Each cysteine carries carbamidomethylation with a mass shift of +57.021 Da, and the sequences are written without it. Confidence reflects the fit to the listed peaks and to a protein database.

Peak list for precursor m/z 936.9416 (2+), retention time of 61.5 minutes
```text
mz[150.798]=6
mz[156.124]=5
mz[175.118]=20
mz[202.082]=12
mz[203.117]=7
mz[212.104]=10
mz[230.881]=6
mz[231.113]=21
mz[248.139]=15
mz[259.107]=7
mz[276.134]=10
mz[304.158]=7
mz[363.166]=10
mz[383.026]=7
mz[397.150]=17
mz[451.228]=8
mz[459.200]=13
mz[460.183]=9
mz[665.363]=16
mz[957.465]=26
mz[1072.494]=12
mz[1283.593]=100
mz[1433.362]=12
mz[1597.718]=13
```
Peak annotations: 175.118 is y1 +R | 304.158 is y2 +E | 451.228 is y3 +F | 665.363 is y5 +LT | 957.465 is y7 +YE | 1072.494 is y8 +D | 1283.593 is y10 +PN | 276.134 is b2 +QF | 363.166 is b3 +S | 259.107 is b2-NH3 | 459.200 is b4-H2O | 460.183 is b4-NH3 | 248.139 is a2 | 202.082 is SN internal | 212.104 is PN internal
Possible peptides:
#1 QFSNLPNDYELTFER - 99%
PTMs: none
Molecular formula: C84H121N21O28
Calculated mass: 1871.8690 Da
Backbone bonds with an ion: 9 of 14
Taxon: Madurella mycetomatis
Observed mass: 1871.869 Da
Stretches of unproven order: Q1-F2, N4-L5, P6-N7, Y9-E10, L11-T12

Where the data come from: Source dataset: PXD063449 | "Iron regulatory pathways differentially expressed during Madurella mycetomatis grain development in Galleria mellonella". Sample species: Madurella mycetomatis. Experimental condition: strain: MM55; material: mycelia; treatment: iron limitation; time: 7 days; medium: iron-deplete yeast nitrogen base with glucose and glutamine, pH 6.5; extract: SDS lysate, FASP tryptic digest. The proteins underwent trypsin digestion. The peptide ions were fragmented by HCD; the mass spectrometer was Q Exactive.